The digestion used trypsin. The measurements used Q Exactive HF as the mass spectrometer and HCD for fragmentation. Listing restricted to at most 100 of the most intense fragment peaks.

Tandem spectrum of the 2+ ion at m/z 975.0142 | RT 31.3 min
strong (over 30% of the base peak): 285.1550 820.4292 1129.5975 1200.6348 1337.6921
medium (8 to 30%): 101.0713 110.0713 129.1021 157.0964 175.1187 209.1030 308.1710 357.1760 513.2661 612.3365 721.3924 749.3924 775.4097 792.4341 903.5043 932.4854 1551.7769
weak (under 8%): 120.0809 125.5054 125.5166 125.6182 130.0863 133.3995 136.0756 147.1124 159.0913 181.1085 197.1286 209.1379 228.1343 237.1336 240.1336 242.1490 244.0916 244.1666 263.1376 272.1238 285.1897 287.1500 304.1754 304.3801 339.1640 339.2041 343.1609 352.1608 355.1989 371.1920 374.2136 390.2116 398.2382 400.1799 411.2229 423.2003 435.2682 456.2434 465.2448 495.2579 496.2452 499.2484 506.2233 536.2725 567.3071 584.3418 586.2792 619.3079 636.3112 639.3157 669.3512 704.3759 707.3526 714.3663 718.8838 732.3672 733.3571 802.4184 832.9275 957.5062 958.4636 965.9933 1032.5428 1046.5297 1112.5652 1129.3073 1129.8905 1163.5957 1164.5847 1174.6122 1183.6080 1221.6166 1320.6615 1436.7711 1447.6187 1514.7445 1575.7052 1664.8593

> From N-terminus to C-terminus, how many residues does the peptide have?
Peptide length = 17 residues.

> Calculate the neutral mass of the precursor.
Computed: 1948.014 Da. Method: (m/z − 1.00728) × 2.

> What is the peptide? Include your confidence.
- GVQIDVHAPEKPNEFLR, 0.99

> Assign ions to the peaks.
175.1187,y1
435.2682,y3
775.4097,y6
903.5043,y7
1032.5428,y8
1129.5975,y9
1200.6348,y10
1337.6921,y11
669.3512,y11++
1436.7711,y12
718.8838,y12++
1551.7769,y13
1664.8593,y14
157.0964,b2
285.1550,b3
398.2382,b4
513.2661,b5
612.3365,b6
749.3924,b7
820.4292,b8
1046.5297,b10
1174.6122,b11
1514.7445,b14
1112.5652,y9-NH3
1183.6080,y10-NH3
1320.6615,y11-NH3
495.2579,b5-H2O
496.2452,b5-NH3
732.3672,b7-NH3
802.4184,b8-H2O
129.1021,a2
584.3418,a6
721.3924,a7
792.4341,a8
181.1085,HA-CO internal
209.1030,HA internal
209.1379,VH-CO internal
228.1343,VQ internal
237.1336,VH internal
242.1490,QI internal
244.0916,NE internal
308.1710,VHA internal
352.1608,DVH internal
355.1989,PEK internal
357.1760,QID internal
423.2003,DVHA internal
456.2434,VQID internal
465.2448,IDVH internal
101.0713,Q immonium
110.0713,H immonium
120.0809,F immonium

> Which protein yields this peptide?
AAA+ ATPase domain-containing protein (PCOR1329_LOCUS67048, A0ABN9WG62, Prorocentrum cordatum), residues 167 to 183.